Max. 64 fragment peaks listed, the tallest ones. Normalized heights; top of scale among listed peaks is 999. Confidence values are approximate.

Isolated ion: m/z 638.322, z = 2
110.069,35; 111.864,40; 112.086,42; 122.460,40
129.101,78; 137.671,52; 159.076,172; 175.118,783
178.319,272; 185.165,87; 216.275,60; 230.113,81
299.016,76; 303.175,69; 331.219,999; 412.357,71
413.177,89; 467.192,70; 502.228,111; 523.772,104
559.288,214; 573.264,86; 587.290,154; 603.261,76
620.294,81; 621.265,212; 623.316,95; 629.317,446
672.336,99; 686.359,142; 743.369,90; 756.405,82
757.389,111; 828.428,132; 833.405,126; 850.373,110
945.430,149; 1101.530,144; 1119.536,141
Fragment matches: 112.09 Imm-R-NH3, 159.08 b2, 175.12 y1, 230.11 b3, 331.22 y2, 413.18 b5-H2O, 502.23 b6, 523.77 y10^2, 559.29 y11^2, 573.26 b7, 587.29 y5-NH3, 629.32 precursor-H2O^2, 672.34 b8, 686.36 y6-NH3, 743.37 b9, 756.41 y7-H2O, 757.39 y7-NH3, 828.43 y8-NH3, 945.43 b11, 1101.53 b12
Plausible peptides:
1. SAASNAAVASDRR (0.99)
PTMs: none; Elemental formula: C49H86N20O20; Theoretical neutral mass: 1274.6327 Da; Cleavages seen: 8 of 12; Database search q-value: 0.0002; Protein match: 2-isopropylmalate synthase (FGENESH: predicted gene_7.356, A0A0K3CHY4); Residues: 589-601; Taxon: Rhodotorula toruloides

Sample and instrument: The study covers Yarrowia lipolytica and Rhodotorula toruloides. Recorded for this sample: strain: IFO0880; material: cells; method: label-free data-dependent acquisition, Orbitrap Fusion Lumos. Enzymatic digestion was performed using trypsin. Fragment ions were generated by HCD.